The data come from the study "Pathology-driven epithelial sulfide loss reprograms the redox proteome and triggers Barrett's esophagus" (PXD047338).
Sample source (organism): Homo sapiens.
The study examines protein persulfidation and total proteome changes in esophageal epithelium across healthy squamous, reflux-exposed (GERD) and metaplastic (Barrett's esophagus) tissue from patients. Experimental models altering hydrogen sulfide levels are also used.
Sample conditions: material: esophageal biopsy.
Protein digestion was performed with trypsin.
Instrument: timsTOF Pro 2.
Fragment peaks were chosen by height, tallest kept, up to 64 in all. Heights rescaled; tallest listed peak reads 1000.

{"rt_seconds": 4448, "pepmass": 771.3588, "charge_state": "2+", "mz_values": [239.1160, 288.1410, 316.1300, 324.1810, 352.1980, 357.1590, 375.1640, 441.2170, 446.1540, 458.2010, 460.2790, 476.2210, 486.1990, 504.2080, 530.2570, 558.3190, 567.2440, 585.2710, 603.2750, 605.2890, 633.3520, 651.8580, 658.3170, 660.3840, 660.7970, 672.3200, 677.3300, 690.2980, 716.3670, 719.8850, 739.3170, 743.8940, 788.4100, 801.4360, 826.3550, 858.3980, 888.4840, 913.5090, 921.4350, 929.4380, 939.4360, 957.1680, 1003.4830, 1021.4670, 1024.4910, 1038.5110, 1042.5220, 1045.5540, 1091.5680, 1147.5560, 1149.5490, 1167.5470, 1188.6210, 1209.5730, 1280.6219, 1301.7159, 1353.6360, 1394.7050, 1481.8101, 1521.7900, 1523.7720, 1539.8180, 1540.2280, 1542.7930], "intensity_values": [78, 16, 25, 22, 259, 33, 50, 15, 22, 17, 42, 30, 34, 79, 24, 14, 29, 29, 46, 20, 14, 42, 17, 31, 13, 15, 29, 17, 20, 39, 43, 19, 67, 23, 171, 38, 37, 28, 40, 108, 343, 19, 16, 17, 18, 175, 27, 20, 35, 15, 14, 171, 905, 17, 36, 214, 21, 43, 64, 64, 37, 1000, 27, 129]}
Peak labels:
ion	m/z
b3-H2O	357.1590
b3	375.1640
b4-H2O	486.1990
b4	504.2080
b5-H2O	585.2710
b5	603.2750
y11²⁺	677.3300
b6	716.3670
y6	739.3170
y7	826.3550
y8-H2O	921.4350
y8	939.4360
y9-NH3	1021.4670
y9	1038.5110
y10-H2O	1149.5490
y10	1167.5470
y11	1353.6360
Leading candidate: STWEVISNSEDFK (99%)
Modifications: none; Monoisotopic mass: 1540.7046 Da; Precursor mass error: -1.0 ppm; Matched intensity: 26%; Bond coverage: 6 of 12; From protein: Calcium-activated chloride channel regulator 4 (CLCA4, Q14CN2); Organism: Homo sapiens; Neutral mass: 1540.703 Da; Residues the ladder does not order: S1-T2, N8-K13
Further peaks fit a co-eluting peptide: THLPGFVEQAEALK/2 at m/z 770.41, with b3 352.1980, y7 788.4100, y10 1091.5680, y11 1188.6210, b12 1280.6219